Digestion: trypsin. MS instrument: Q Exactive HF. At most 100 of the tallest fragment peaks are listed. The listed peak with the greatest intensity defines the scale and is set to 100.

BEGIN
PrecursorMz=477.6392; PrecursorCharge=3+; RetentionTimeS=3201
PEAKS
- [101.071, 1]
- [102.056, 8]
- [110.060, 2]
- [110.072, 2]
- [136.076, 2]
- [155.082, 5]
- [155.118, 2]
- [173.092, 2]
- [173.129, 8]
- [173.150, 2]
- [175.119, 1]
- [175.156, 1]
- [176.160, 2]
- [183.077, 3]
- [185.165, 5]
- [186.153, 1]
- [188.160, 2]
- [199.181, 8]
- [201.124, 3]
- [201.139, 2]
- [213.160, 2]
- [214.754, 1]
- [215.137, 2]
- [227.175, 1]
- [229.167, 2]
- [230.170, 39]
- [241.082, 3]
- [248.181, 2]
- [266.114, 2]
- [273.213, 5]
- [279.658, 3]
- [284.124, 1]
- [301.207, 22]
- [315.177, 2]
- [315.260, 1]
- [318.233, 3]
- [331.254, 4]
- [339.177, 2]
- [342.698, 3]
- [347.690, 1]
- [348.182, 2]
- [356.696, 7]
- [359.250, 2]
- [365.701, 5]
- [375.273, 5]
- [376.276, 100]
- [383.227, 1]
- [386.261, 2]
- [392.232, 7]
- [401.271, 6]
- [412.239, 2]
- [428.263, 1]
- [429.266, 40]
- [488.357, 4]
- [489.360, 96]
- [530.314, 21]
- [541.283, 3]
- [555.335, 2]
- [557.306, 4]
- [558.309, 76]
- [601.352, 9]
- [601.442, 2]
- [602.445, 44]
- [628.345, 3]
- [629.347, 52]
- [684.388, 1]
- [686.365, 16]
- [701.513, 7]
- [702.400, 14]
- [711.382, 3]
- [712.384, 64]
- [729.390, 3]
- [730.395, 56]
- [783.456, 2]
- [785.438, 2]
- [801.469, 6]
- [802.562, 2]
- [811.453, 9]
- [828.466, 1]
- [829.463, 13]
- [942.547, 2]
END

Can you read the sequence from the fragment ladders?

Precursor m/z 477.6392 at 3+ works out to 1429.896 Da neutral mass.

Here is the y series, read from the C-terminus and starting from water plus a proton (19.018):
y1 376.276: +357.258 = K(+229.16)
y2 489.360: +113.084 = L/I
y3 602.445: +113.085 = L/I
y4 701.513: +99.068 = V
y5 802.562: +101.049 = T
Spacing between the final y ion and MH+: 628.34 = a gap that this step does not resolve

In the b series, reading runs from the N-terminus and begins at a proton (1.007):
b1 301.207: +300.200 = A with the terminal +229.16
b2 429.266: +128.059 = Q
b3 558.309: +129.043 = E
b4 629.347: +71.038 = A
b5 730.395: +101.048 = T
b6 829.463: +99.068 = V
b7 942.547: +113.084 = L/I
Remaining mass between the last b ion and MH+ - H2O: 470.35 = a gap consistent with K(+229.16) + L/I

The assignment is (+229.16)-AQEATVLLK(+229.16), and calculation gives its mass as 1429.891 Da. These steps cannot tell L from I.

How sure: very strong
Fragment assignments: 376.276 is y1, 489.360 is y2, 602.445 is y3, 701.513 is y4, 802.562 is y5, 301.207 is b1, 429.266 is b2, 558.309 is b3, 629.347 is b4, 730.395 is b5, 829.463 is b6, 942.547 is b7, 359.250 is y1-NH3, 412.239 is b2-NH3, 541.283 is b3-NH3, 712.384 is b5-H2O, 811.453 is b6-H2O, 273.213 is a1, 401.271 is a2, 530.314 is a3, 601.352 is a4, 702.400 is a5, 801.469 is a6, 155.082 is internal AT-H2O, 173.092 is internal AT, 173.129 is internal TV-CO, 185.165 is internal VL-CO, 199.181 is internal LL-CO, 201.124 is internal TV, 213.160 is internal VL, 227.175 is internal LL, 101.071 is imm Q, 102.056 is imm E, 230.170 is tag ion